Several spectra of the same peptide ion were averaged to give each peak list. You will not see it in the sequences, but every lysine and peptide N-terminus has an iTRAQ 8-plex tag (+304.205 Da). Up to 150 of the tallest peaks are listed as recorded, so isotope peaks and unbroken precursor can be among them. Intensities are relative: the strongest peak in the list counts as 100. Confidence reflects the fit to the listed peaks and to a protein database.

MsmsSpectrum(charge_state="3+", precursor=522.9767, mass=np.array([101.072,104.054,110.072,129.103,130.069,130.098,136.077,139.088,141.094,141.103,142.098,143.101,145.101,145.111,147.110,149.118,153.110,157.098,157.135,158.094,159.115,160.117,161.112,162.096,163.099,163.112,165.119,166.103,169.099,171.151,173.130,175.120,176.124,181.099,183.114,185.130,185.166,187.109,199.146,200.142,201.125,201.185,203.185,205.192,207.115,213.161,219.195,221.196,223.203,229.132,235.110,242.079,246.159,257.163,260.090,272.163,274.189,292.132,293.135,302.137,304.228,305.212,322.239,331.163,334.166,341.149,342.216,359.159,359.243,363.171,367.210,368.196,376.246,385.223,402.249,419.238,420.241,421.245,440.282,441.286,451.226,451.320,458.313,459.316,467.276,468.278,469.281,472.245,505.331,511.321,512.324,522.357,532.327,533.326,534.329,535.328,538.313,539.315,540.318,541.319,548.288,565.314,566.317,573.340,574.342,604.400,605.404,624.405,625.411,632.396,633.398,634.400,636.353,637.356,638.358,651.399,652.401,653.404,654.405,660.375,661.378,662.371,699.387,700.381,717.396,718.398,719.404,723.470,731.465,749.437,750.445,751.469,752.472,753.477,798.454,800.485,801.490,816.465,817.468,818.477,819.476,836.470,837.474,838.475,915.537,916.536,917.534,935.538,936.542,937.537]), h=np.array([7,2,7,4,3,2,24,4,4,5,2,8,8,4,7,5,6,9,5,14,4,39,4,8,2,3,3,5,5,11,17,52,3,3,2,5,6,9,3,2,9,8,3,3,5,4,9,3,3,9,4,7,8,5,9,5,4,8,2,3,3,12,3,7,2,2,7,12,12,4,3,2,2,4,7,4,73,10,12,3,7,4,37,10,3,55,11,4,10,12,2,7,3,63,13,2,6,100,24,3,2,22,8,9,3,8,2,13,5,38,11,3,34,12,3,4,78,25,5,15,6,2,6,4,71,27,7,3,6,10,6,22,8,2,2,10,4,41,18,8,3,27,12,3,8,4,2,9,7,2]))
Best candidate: YALVVGSDVLAR - 0.99
Formula: C64[13C]7H119N18[15N]O20; Theoretical neutral mass: 1565.9084 Da; Share of listed intensity explained: 54%; Residues the ladder does not order: none
Ion assignments: int(VG-CO) at 129.10 | imm. Y at 136.08 | int(VG) at 157.10 | int(AL-CO) at 157.14 | y1-NH3+ at 158.09 | int(VV-CO) at 171.15 | y1+ at 175.12 | y1+ M+1 at 176.12 | int(AL) at 185.13 | int(LV-CO) at 185.17 | int(VV) at 199.15 | int(LV) at 213.16 | y2-NH3+ at 229.13 | int(GSD-H2O) at 242.08 | y2+ at 246.16 | int(GSD) at 260.09 | int(SDV) at 302.14 | tag ion at 305.21 | y3-NH3+ at 342.22 | int(VGSD) at 359.16 | y3+ at 359.24 | a1+ at 440.28 | a1+ M+1 at 441.29 | y4+ at 458.31 | y4+ M+1 at 459.32 | b1+ at 468.28 | b1+ M+1 at 469.28 | a2+ at 511.32 | a2+ M+1 at 512.32 | b2+ at 539.32 | b2+ M+1 at 540.32 | b2+ M+2 at 541.32 | y5+ at 573.34 | y5+ M+1 at 574.34 | a3+ at 624.41 | a3+ M+1 at 625.41 | b3+ at 652.40 | b3+ M+1 at 653.40 | b3+ M+2 at 654.41 | y6+ at 660.38 | y6+ M+1 at 661.38 | y6+ M+2 at 662.37 | y7-H2O+ at 699.39 | y7-H2O+ M+1 at 700.38 | y7+ at 717.40 | y7+ M+1 at 718.40 | y7+ M+2 at 719.40 | a4+ at 723.47 | b4+ at 751.47 | b4+ M+1 at 752.47 | b4+ M+2 at 753.48 | y8-H2O+ at 798.45 | y8+ at 816.47 | y8+ M+1 at 817.47 | y8+ M+2 at 818.48 | y8+ M+3 at 819.48 | y9+ at 915.54 | y9+ M+1 at 916.54 | y9+ M+2 at 917.53

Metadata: The sample material stems from Escherichia coli. Fragmentation method: HCD.